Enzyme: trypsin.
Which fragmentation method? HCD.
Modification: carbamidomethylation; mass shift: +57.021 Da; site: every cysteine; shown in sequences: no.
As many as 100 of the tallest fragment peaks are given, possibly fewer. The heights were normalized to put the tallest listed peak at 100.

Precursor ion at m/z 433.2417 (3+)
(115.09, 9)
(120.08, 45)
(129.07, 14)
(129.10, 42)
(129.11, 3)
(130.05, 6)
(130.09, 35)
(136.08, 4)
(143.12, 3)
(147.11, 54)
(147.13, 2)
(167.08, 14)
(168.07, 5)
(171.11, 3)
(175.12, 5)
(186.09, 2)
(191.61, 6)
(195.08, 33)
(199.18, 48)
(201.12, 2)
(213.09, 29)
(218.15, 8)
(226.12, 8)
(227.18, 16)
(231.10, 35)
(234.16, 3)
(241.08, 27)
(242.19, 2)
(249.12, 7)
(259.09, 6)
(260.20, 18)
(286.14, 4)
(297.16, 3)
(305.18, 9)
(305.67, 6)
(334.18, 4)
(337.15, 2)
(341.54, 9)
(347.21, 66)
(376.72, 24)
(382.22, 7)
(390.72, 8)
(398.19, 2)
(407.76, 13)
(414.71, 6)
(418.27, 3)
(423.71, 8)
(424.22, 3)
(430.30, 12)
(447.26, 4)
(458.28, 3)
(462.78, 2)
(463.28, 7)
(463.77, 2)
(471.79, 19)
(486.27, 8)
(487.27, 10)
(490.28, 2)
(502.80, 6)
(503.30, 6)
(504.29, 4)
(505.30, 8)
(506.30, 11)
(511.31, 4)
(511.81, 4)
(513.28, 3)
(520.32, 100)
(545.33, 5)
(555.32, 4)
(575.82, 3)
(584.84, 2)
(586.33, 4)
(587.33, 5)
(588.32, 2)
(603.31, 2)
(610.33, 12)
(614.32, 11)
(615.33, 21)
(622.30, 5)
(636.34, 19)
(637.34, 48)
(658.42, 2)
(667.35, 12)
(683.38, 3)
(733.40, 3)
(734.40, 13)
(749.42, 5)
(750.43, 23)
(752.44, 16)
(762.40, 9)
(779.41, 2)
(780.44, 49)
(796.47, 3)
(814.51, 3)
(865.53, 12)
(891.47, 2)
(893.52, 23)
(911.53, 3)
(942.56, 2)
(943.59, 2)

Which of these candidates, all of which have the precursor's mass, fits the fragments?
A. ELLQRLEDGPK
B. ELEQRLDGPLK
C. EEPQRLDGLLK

Select C (EEPQRLDGLLK). For the b and y ions, the match counts are 2 for A, 4 for B and 12 for C.

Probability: 99%
Ion assignments: 129.10 is y1-18, 129.11 is R immonium, 130.09 is y1-17, 147.11 is y1, 231.10 is a2, 241.08 is b2-18, 242.19 is y2-18, 259.09 is b2, 260.20 is y2, 286.14 is int(LDG), 347.21 is y9^3, 382.22 is int(PQR), 407.76 is y7^2, 430.30 is y4, 462.78 is y8-18^2, 463.28 is y8-17^2, 471.79 is y8^2, 511.31 is y9-18^2, 511.81 is y9-17^2, 513.28 is int(QRLD), 520.32 is y9^2, 545.33 is y5, 575.82 is y10-18^2, 584.84 is y10^2, 610.33 is int(PQRLD), 622.30 is b5-18, 658.42 is y6, 667.35 is int(PQRLDG), 814.51 is y7, 942.56 is y8
Probable second peptide in the scan: ILMSLSAK (2+), giving 218.15 is y2, 227.18 is b2, 305.18 is y3, 418.27 is y4, 505.30 is y5, 636.34 is y6, 749.42 is y7